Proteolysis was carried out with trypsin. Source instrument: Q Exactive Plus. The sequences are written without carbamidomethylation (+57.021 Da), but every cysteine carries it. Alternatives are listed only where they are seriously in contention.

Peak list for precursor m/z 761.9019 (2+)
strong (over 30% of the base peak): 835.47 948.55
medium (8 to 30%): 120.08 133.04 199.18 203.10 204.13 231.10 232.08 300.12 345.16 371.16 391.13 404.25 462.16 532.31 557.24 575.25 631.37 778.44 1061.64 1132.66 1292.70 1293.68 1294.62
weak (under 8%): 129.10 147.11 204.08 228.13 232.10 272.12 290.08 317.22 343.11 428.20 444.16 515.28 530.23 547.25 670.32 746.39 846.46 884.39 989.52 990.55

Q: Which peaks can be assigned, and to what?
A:
| m/z | ion |
|---|---|
| 147.11 | y(1) |
| 204.13 | y(2) |
| 317.22 | y(3) |
| 404.25 | y(4) |
| 532.31 | y(5) |
| 631.37 | y(6) |
| 778.44 | y(7) |
| 835.47 | y(8) |
| 948.55 | y(9) |
| 1061.64 | y(10) |
| 1132.66 | y(11) |
| 1292.70 | y(12) |
| 231.10 | b(2) |
| 391.13 | b(3) |
| 462.16 | b(4) |
| 575.25 | b(5) |
| 129.10 | y(1)-H2O |
| 515.28 | y(5)-NH3 |
| 444.16 | b(4)-H2O |
| 557.24 | b(5)-H2O |
| 670.32 | b(6)-H2O |
| 203.10 | a(2) |
| 547.25 | a(5) |
| 204.08 | int. CA-CO |
| 228.13 | int. VQ |
| 232.08 | int. CA |
| 290.08 | int. EC |
| 345.16 | int. CAL |
| 120.08 | immonium F |
| 133.04 | immonium C(cam) |

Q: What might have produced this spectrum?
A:
1) TECALLGFVQSLGK (prob. 0.99)

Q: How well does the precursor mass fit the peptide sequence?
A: Theory gives m/z 761.9003; the error is then +2.1 ppm.